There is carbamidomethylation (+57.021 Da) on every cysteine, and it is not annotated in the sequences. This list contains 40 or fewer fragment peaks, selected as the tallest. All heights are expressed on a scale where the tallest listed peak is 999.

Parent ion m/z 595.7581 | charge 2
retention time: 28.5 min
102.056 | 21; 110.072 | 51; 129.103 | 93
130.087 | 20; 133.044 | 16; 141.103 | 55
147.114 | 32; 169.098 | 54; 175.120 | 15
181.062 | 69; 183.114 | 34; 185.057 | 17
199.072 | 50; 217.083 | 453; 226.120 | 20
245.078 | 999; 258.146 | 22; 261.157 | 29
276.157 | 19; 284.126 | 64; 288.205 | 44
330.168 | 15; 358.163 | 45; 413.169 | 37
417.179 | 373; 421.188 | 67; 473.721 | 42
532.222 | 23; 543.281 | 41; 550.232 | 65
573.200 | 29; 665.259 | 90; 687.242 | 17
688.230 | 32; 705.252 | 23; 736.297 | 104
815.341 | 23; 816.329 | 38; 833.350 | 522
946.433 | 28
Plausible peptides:
1. DQ[Deamidated]LPADECNK (prob. 99%)
Modified residues: deamidation on Q2 | Theoretical neutral mass: 1189.4921 Da | Precursor mass error: +8.0 ppm | Matched intensity: 89% | Bond coverage: 8 of 9 | Source protein: Stress-70 protein, mitochondrial (HSPA9, P38646) | Location: 601-610 | Taxon: Homo sapiens | Precursor neutral mass: 1189.502 Da
Fragment ions: immonium E 102.056, y1-18 129.103, y1-17 130.087, immonium C(cam) 133.044, int. PA-28 141.103, y1 147.114, int. PA 169.098, a2 217.083, b2 245.078, y2 261.157, int. PAD 284.126, a3 330.168, b3 358.163, int. PADE 413.169, y7^2+ 417.179, y3 421.188, y8^2+ 473.721, y4-18 532.222, y4 550.232, int. PADEC 573.200, y5 665.259, int. PADECN 687.242, y6 736.297, y7-18 815.341, y7-17 816.329, y7 833.350, y8 946.433

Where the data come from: The sample is from Homo sapiens. The sample: method: Q Exactive, LC-MS/MS. The digesting enzyme was trypsin. Fragmentation: HCD.